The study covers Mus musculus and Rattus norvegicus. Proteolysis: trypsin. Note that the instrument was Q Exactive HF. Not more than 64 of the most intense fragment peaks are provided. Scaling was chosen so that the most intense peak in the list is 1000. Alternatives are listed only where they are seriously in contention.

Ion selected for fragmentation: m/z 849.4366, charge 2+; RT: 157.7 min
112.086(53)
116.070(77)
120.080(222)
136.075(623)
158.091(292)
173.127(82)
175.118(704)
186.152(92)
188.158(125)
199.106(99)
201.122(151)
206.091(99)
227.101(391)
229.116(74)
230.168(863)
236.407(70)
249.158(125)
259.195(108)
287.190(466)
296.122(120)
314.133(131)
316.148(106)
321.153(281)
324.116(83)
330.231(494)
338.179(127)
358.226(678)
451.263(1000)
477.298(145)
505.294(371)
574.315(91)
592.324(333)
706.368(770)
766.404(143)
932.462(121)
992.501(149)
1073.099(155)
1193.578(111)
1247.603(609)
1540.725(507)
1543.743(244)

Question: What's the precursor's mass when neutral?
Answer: First m/z − 1.00728, then × 2: 1696.859 Da.

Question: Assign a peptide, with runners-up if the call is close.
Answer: [TMT6plex]-GAFSNPESLDLYR (prob. 99%)

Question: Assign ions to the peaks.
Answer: 175.118 y1; 338.179 y2; 451.263 y3; 766.404 y6; 992.501 y8; 1193.578 y10; 287.190 b1; 358.226 b2; 505.294 b3; 592.324 b4; 706.368 b5; 932.462 b7; 1247.603 b10; 158.091 y1-NH3; 321.153 y2-NH3; 574.315 b4-H2O; 259.195 a1; 330.231 a2; 477.298 a3; 173.127 SL-CO internal; 199.106 PE-CO internal; 201.122 SL internal; 227.101 PE internal; 229.116 LD internal; 296.122 PES-H2O internal; 314.133 PES internal; 316.148 SLD internal; 112.086 imm R-NH3; 120.080 imm F; 136.075 imm Y; 230.168 intact tag